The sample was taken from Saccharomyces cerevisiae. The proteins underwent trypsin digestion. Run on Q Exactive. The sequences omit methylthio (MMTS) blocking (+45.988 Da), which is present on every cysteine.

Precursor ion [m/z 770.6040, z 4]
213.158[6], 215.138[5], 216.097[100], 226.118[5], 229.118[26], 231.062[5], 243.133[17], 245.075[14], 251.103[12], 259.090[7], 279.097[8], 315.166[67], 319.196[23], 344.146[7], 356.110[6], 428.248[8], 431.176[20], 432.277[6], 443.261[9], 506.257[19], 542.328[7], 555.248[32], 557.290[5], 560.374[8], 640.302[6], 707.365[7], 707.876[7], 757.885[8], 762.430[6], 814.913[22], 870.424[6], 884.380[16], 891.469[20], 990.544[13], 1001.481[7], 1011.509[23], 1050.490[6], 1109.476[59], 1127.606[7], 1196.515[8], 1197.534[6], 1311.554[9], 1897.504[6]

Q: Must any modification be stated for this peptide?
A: The answer is no.

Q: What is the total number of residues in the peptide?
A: 27 residues.

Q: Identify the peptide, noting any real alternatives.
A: SQVIEEDYDDEQNTSAQHVESDKITAK
ID confidence: 0.99
Alternative assignments: n/a

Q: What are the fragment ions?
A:
  213.158 int(VI)
  215.138 int(IT)
  216.097 b2
  229.118 int(VE)
  231.062 int(DD)
  243.133 int(IE)
  245.075 int(ED)
  251.103 int(DY-CO)
  259.090 int(EE)
  279.097 int(DY)
  315.166 b3
  319.196 y3
  428.248 b4
  431.176 int(VESD)
  432.277 y4
  557.290 b5
  560.374 y5
  707.365 y13 2+
  757.885 y14 2+
  762.430 y7
  814.913 y15 2+
  870.424 y16-NH3 2+
  891.469 y8
  990.544 y9
  1127.606 y10
  1197.534 y21 2+